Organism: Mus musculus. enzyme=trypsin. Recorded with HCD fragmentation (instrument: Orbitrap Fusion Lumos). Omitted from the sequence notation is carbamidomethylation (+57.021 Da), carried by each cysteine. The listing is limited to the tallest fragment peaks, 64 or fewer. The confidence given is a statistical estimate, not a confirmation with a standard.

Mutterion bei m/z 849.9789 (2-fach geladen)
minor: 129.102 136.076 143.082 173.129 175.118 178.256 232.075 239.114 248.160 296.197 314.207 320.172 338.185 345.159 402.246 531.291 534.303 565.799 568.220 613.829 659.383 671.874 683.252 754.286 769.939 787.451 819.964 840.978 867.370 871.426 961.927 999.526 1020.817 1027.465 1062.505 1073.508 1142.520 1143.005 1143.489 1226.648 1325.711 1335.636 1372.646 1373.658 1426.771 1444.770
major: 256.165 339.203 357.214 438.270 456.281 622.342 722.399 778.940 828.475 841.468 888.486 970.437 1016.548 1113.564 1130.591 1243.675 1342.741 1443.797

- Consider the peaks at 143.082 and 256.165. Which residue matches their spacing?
  Subtraction gives 113.083, which matches the residue mass of leucine or isoleucine (L/I) (113.084).

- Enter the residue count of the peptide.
  A total of 14 residues.

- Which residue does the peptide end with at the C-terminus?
  Arginine (R)

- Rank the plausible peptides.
  (+43.01)-VLTVINQTQKENLR
Estimated probability: 90%

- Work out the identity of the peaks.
  y1 = 175.118, y3 = 402.246, y4 = 531.291, y5 = 659.383, y7 = 888.486, y8 = 1016.548, y9 = 1130.591, y9^2 = 565.799, y10 = 1243.675, y10^2 = 622.342, y11 = 1342.741, y11^2 = 671.874, y12 = 1443.797, y12^2 = 722.399, y13^2 = 778.940, b1 = 143.082, b2 = 256.165, b3 = 357.214, b4 = 456.281, y8-NH3 = 999.526, y9-NH3 = 1113.564, y10-NH3 = 1226.648, y10-NH3^2 = 613.829, y11-NH3 = 1325.711, y12-NH3 = 1426.771, y13-H2O^2 = 769.939, b3-H2O = 339.203, b4-H2O = 438.270, prec-H2O^2 = 840.978, prec-NH3^2 = 841.468, internal LTV-H2O = 296.197, internal LTV = 314.207

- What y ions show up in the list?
  y1, y3, y4, y5, y7, y8, y9, y10, y11, y12 and y13.

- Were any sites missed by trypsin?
  Count: 1. Location: after K10.